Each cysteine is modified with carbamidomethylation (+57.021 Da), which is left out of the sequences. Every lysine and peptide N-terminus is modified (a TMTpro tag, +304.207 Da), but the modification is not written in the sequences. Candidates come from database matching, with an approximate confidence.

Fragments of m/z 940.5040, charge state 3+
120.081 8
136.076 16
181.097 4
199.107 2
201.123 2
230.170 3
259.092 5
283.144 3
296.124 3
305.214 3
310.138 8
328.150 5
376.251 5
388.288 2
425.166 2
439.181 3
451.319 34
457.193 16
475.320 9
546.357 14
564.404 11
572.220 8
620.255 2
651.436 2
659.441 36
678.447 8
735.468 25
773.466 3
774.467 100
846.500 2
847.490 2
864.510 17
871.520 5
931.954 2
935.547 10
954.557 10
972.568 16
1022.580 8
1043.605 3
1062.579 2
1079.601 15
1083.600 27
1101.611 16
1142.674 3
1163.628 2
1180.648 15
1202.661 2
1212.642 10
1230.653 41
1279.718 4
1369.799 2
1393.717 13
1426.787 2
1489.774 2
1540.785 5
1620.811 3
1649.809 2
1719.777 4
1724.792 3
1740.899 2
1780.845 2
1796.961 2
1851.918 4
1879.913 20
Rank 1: AVAIDPTEEYFVTGSAEGNIK (0.99)
Modifications: only the fixed ones
Intensity explained: 87%
Backbone bonds with an ion: 20 of 20
Protein's organism: Rattus norvegicus
Fragment ions:
  120.081 F immonium
  136.076 Y immonium
  181.097 int. PT-H2O
  199.107 int. PT
  201.123 int. VT
  259.092 int. EE
  305.214 whole tag
  310.138 int. PTE-H2O
  328.150 int. PTE
  376.251 b1
  451.319 y1
  457.193 int. PTEE
  475.320 b2
  546.357 b3
  564.404 y2
  620.255 int. PTEEY
  659.441 b4
  678.447 y3
  735.468 y4
  774.467 b5
  846.500 y5-H2O
  847.490 y5-NH3
  864.510 y5
  871.520 b6
  935.547 y6
  954.557 b7-H2O
  972.568 b7
  1022.580 y7
  1062.579 y8-NH3
  1079.601 y8
  1083.600 b8-H2O
  1101.611 b8
  1163.628 y9-NH3
  1180.648 y9
  1202.661 a9
  1212.642 b9-H2O
  1230.653 b9
  1279.718 y10
  1393.717 b10
  1426.787 y11
  1540.785 b11
  1740.899 b13

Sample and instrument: Material from Rattus norvegicus was analysed. Recorded for this sample: material: hippocampus; time: young adult (8 weeks old at start); tmt mix: ethanol gavage and water gavage rats; fraction: 20. The protein sample was treated with trypsin for digestion. What were the spectra measured on? Q Exactive HF.